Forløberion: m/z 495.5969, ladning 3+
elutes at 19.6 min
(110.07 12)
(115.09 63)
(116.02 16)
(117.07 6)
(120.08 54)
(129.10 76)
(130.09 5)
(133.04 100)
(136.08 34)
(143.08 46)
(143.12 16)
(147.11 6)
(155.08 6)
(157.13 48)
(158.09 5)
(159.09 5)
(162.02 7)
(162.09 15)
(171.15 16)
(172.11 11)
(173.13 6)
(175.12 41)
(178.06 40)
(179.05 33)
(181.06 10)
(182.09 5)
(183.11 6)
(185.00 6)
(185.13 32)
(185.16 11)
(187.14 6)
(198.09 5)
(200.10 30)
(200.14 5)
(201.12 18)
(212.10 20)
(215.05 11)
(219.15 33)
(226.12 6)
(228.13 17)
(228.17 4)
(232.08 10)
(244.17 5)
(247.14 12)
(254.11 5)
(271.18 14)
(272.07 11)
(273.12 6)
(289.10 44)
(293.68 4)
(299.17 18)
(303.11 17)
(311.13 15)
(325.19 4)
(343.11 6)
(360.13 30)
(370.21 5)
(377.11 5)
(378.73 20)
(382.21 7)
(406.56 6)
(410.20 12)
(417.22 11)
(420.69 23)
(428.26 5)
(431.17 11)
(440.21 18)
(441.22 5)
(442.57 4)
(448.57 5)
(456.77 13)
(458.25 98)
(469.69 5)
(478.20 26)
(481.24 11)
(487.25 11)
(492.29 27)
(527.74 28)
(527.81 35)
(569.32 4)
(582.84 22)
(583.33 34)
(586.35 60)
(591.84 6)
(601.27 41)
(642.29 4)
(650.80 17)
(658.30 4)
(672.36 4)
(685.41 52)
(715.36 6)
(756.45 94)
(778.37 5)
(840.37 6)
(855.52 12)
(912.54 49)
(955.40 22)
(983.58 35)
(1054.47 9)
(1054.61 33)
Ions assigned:
175.12  y1 +R
458.25  y3 +PW
586.35  y4 +K
293.68  y4^2+
685.41  y5 +V
756.45  y6 +A
378.73  y6^2+
855.52  y7 +V
428.26  y7^2+
912.54  y8 +G
456.77  y8^2+
983.58  y9 +A
492.29  y9^2+
1054.61  y10 +A
527.81  y10^2+
591.84  y11^2+ +Q
143.08  b2 +AA
303.11  b3 +C[Carbamidomethyl]
431.17  b4 +Q
158.09  y1-17
441.22  y3-17
569.32  y4-17
583.33  y11-17^2+
115.09  a2
200.10  int. AAG
228.13  int. AGV
299.17  int. AAGV
360.13  int. AC[Carbamidomethyl]Q
133.04  immonium C(cam)
159.09  immonium W
Peptide candidates:
  AAC[Carbamidomethyl]QAAGVAVKPWR 99%
Theoretical neutral mass: 1483.7718 Da | Precursor error: -2.0 ppm | Explained intensity: 48% | Backbone bonds with an ion: 11 of 13 | Source protein: IgGFc-binding protein (FCGBP, Q9Y6R7) | Taxon: Homo sapiens | Measured neutral mass: 1483.769 Da | Order not fixed by the main ion series: P12-W13

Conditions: Sample: Homo sapiens. Proteins were cut into peptides with trypsin. For these measurements the instrument was Q Exactive HF.